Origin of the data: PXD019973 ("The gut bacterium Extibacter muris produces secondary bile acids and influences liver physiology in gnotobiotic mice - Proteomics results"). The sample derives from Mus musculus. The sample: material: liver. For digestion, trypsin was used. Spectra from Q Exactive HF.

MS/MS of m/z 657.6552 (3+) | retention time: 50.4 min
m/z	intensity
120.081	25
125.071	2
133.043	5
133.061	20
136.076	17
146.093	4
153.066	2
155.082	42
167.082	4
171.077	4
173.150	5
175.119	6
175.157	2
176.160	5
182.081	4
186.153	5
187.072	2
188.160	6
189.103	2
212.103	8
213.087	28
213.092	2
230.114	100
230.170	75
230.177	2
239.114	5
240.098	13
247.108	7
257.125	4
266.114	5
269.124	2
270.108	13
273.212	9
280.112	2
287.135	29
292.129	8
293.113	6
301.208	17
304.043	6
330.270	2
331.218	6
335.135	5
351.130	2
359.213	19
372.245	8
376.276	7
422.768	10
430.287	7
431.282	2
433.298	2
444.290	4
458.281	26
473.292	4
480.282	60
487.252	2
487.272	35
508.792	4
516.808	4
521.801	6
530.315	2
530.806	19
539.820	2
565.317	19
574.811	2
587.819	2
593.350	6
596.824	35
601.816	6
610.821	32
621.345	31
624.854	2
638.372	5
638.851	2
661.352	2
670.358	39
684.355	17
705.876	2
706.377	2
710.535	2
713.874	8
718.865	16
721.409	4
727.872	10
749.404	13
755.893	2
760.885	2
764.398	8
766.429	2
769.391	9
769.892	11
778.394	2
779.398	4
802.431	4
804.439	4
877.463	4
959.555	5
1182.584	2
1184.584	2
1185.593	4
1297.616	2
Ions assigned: 133.061 -> y1 +N, 230.114 -> y2 +P, 287.135 -> y3 +G, 301.208 -> b1 +(tmt)-A, 372.245 -> b2 +A, 487.272 -> b3 +D, 422.768 -> b4^2 +K(tmt), 959.555 -> b5 +D, 480.282 -> b5^2, 530.806 -> b6^2 +T, 610.821 -> b7^2 +C(cam), 684.355 -> b8^2 +F, 727.872 -> b9^2 +S, 778.394 -> b10^2 +T, 212.103 -> y2-H2O, 213.087 -> y2-NH3, 269.124 -> y3-H2O, 270.108 -> y3-NH3, 521.801 -> b6-H2O^2, 601.816 -> b7-H2O^2, 718.865 -> b9-H2O^2, 769.391 -> b10-H2O^2, 273.212 -> a1, 155.082 -> internal-GP, 187.072 -> internal-AD, 473.292 -> internal-DK(tmt), 120.081 -> imm F, 133.043 -> imm C(cam), 230.170 -> intact tag, 769.892 -> b10-H2O^2 M+1
Match: (tmt)-AADK(tmt)DTC(cam)FSTEGPN (prob. 99%)
Modifications: a TMT 6/10/11-plex tag on the N-terminus, a TMT 6/10/11-plex tag on K4 and carbamidomethylation on C7; Monoisotopic mass: 1969.9457 Da; Explained intensity: 59%; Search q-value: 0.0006; Protein match: Albumin (Alb, P07724); Species: Mus musculus; Peptide ends: one end was not made by the enzyme